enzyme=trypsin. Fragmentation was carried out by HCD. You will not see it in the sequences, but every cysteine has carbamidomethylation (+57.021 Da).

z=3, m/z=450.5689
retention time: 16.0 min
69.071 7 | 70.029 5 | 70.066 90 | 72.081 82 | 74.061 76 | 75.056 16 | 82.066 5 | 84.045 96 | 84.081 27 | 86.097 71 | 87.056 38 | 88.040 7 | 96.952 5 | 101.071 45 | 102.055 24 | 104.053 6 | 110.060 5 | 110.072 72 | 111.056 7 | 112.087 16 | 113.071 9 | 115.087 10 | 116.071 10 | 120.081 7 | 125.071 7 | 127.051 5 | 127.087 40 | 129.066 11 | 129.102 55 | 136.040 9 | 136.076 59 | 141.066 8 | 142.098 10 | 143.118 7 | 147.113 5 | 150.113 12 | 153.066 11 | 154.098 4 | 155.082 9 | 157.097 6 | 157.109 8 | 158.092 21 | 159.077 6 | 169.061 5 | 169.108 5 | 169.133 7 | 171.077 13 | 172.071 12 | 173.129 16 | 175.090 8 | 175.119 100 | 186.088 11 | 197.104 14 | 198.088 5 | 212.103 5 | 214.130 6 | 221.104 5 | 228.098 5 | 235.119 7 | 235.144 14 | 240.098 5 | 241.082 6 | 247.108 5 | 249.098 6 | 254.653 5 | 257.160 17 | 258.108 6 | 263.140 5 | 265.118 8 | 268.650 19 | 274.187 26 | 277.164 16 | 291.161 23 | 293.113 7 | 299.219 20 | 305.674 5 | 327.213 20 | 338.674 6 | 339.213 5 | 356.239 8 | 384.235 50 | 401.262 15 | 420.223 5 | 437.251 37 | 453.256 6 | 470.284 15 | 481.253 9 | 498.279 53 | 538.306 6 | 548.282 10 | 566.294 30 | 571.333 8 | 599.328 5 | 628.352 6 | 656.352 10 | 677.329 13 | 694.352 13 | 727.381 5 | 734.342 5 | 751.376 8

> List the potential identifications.
RGIGNTGQEYVR
Assignment confidence: almost certain, 99%

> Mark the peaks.
imm(V) (72.081), imm(T) (74.061), imm(E-H2O) (84.045), imm(L/I) (86.097), imm(N) (87.056), imm(Q) (101.071), imm(E) (102.055), imm(R-NH3) (112.087), imm(Y) (136.076), y1-H2O (157.109), y1-NH3 (158.092), y1 (175.119), b2-NH3 (197.104), b2 (214.130), y2-NH3 (257.160), y2 (274.187), b6-H2O^2 (291.161), a3 (299.219), b3 (327.213), y5-H2O^2 (338.674), a4 (356.239), b4 (384.235), y3-NH3 (420.223), y3 (437.251), a5 (470.284), b5-NH3 (481.253), b5 (498.279), y4-H2O (548.282), y4 (566.294), a6 (571.333), b6 (599.328), a7 (628.352), b7 (656.352), y5-NH3 (677.329), y5 (694.352), y6-NH3 (734.342), y6 (751.376)

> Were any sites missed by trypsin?
1 missed: after R1.

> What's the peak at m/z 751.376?
At m/z 751.376: y6, corresponding to the last 6 residues (GQEYVR), charge 1+.

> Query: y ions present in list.
y1, y2, y3, y4, y5 and y6.

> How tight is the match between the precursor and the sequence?
m/z calculated: 450.5689. Resulting error: +0.1 ppm.